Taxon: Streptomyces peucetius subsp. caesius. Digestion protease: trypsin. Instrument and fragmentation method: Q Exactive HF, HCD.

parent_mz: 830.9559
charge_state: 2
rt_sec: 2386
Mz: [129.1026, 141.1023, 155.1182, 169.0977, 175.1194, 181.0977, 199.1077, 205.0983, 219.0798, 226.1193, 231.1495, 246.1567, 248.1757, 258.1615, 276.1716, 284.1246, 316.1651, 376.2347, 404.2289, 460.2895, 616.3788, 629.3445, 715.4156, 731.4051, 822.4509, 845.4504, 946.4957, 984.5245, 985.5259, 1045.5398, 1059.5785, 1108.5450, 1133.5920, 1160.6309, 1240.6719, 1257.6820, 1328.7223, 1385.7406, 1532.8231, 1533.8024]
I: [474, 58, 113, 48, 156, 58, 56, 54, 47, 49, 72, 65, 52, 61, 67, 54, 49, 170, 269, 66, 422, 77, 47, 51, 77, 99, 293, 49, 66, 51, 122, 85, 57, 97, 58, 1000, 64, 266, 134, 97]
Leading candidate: KFGAPTITNDGVTIAR
Confidence: 0.99
Chemical formula: C73H121N21O23; Calculated monoisotopic mass: 1659.8944 Da; Intensity explained: 78%; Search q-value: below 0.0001; From protein: Chaperonin GroEL (groL, A0ABY6IDB0); Position in protein: 42-57; Neutral mass: 1659.897 Da; Stretches of unproven order: G11-V12, T13-I14
Fragment matches: AP-CO internal = 141.1023; AP internal = 169.0977; y1+ = 175.1194; PT-H2O internal = 181.0977; PT internal = 199.1077; FG internal = 205.0983; GAP internal = 226.1193; y2+ = 246.1567; a2+ = 248.1757; b2-H2O+ = 258.1615; b2+ = 276.1716; b3-NH3+ = 316.1651; a4+ = 376.2347; b4+ = 404.2289; y4+ = 460.2895; y6+ = 616.3788; y12++ = 629.3445; b7+ = 715.4156; y7+ = 731.4051; p-NH3++ = 822.4509; y8+ = 845.4504; y9+ = 946.4957; b10+ = 1045.5398; y10+ = 1059.5785; y11+ = 1160.6309; y12+ = 1257.6820; y13+ = 1328.7223; y14+ = 1385.7406; y15+ = 1532.8231